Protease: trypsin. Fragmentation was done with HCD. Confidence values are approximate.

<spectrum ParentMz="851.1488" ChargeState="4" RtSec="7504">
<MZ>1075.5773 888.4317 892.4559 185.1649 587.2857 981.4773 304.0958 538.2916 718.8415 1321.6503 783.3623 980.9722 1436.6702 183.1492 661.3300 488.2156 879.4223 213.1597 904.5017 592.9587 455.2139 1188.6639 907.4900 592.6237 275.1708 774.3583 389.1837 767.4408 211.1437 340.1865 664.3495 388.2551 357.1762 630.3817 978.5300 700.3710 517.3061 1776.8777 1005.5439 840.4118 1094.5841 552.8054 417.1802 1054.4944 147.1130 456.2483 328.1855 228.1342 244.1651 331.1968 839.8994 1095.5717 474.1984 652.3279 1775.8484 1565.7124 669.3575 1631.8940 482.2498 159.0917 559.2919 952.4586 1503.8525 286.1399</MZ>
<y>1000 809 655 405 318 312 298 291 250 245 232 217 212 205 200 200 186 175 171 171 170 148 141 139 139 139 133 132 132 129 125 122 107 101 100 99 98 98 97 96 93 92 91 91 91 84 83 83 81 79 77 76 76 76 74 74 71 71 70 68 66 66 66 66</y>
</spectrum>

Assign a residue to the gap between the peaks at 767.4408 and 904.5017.
The spacing comes out at 137.0609. That corresponds to histidine (H), residue mass 137.0589.

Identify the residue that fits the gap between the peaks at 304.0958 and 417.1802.
Peak-to-peak difference 113.0844; matches leucine or isoleucine (L/I), residue mass 113.0841.

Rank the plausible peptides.
MGDIAVINFEGFM[+15.9949]GGAPLEN[+0.9840]GSGTDHHLELGAK (very strong)

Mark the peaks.
y1 = 147.1130, y3 = 275.1708, y4 = 388.2551, y6 = 630.3817, y7 = 767.4408, y8 = 904.5017, y13 = 1321.6503, y13^2 = 661.3300, y14 = 1436.6702, y14^2 = 718.8415, y15 = 1565.7124, y15^2 = 783.3623, y16^2 = 839.8994, y17 = 1775.8484, y17^2 = 888.4317, y17^3 = 592.6237, y19^2 = 952.4586, y20^2 = 980.9722, y21^2 = 1054.4944, b3 = 304.0958, b4 = 417.1802, b5 = 488.2156, b6 = 587.2857, b7 = 700.3710, y13-H2O^2 = 652.3279, y15-H2O^2 = 774.3583, y17-H2O^2 = 879.4223, a4 = 389.1837, a6 = 559.2919, PL-CO internal = 183.1492, VI-CO internal = 185.1649, PL internal = 211.1437, VI internal = 213.1597, IN internal = 228.1342, GDI internal = 286.1399, PLE internal = 340.1865, GDIA internal = 357.1762, PLEN[+0.9840] internal = 455.2139, y17^3+i = 592.9587, y20^2+i = 981.4773

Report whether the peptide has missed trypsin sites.
Count: 0.

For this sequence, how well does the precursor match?
By calculation the m/z is 851.1499, which means an error of -1.3 ppm.

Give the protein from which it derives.
Trigger factor (tig, Q6MH01, Bdellovibrio bacteriovorus), residues 162 to 194.

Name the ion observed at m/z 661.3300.
The peak at m/z 661.3300 is the ion y13^2, which here means the last 13 residues (GSGTDHHLELGAK), charge 2+.